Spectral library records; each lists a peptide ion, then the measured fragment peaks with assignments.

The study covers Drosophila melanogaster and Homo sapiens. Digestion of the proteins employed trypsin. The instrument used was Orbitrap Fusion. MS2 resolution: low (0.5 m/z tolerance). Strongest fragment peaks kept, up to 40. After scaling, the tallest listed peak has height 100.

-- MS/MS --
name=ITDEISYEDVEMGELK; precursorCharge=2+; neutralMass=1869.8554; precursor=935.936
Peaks
[142.15, 10]|[147.11, 9] y1|[187.17, 31] a2
[197.15, 9] b2-H2O|[215.16, 34] b2|[217.13, 20]
[243.11, 9] y2-NH3|[245.08, 38]|[260.20, 16] y2
[312.19, 24] b3-H2O|[328.18, 8]|[330.14, 35] b3
[346.06, 57]|[358.16, 22]|[413.18, 8]
[431.14, 38] a4|[441.15, 13] b4-H2O|[446.22, 33] y4
[447.18, 10] y4 M+1|[459.18, 100] b4|[460.15, 15] b4 M+1
[527.31, 7]|[528.19, 10]|[544.23, 20] a5
[572.19, 16] b5|[577.25, 39] y5|[578.19, 11] y5 M+1
[691.17, 10]|[706.28, 30] y6|[707.26, 9] y6 M+1
[805.36, 22] y7|[920.34, 33] y8|[921.32, 10] y8 M+1
[1049.41, 45] y9|[1050.37, 18] y9 M+1|[1212.45, 33] y10
[1213.40, 15] y10 M+1|[1299.49, 52] y11|[1300.46, 23] y11 M+1
[1412.56, 7] y12
Match confidence: 99%

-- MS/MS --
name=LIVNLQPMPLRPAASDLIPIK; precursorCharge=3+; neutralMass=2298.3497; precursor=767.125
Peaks
[120.13, 32]|[129.11, 23] y1-H2O|[136.05, 14]
[147.11, 20] y1|[183.09, 24]|[199.13, 61] a2
[200.10, 13]|[211.13, 19]|[214.09, 13]
[227.16, 45] b2|[228.10, 13]|[327.16, 18]
[357.16, 91] y3|[358.16, 19] y3 M+1|[428.54, 12]
[440.23, 15] b4|[444.26, 14]|[478.24, 19]
[494.31, 27]|[526.75, 12]|[532.13, 15]
[553.35, 12] b5|[583.29, 16] y5|[680.26, 38]
[681.28, 19]|[696.01, 14] y13^2+|[740.33, 11]
[759.47, 12]|[761.45, 12]|[810.08, 100] y15^2+
[811.00, 36]|[865.50, 18]|[873.75, 17]
[874.38, 25] y16^2+|[930.60, 18] y17^2+|[987.30, 18]
[988.04, 29] y18^2+|[1026.43, 12]|[1036.77, 30]
[1037.56, 55] y19^2+
Match confidence: 99%

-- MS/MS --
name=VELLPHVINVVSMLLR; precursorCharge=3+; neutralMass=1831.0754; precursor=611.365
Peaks
[130.02, 16]|[171.06, 22]|[175.09, 18] y1
[199.07, 21]|[201.09, 70] a2|[213.13, 15]
[229.18, 65] b2|[235.10, 41]|[298.16, 14]
[311.23, 15]|[341.12, 14]|[342.21, 25] b3
[358.12, 18]|[447.15, 32]|[560.23, 18]
[590.70, 13]|[599.36, 31]|[619.28, 94] y5
[620.25, 16] y5 M+1|[640.86, 17] y11^2+|[643.19, 18]
[659.17, 17]|[689.42, 100] b6 or y12^2+|[690.20, 17]
[718.31, 40] y6|[728.40, 18]|[739.19, 14]
[787.42, 18]|[802.32, 14] y14^2+|[827.32, 18]
[858.02, 20] y15-H2O^2+|[884.37, 31]|[895.36, 16]
[911.50, 24]|[931.52, 26] y8|[1015.37, 17] b9
[1024.37, 15]|[1044.48, 42] y9|[1114.51, 18] b10
[1143.44, 14] y10
Match confidence: 99%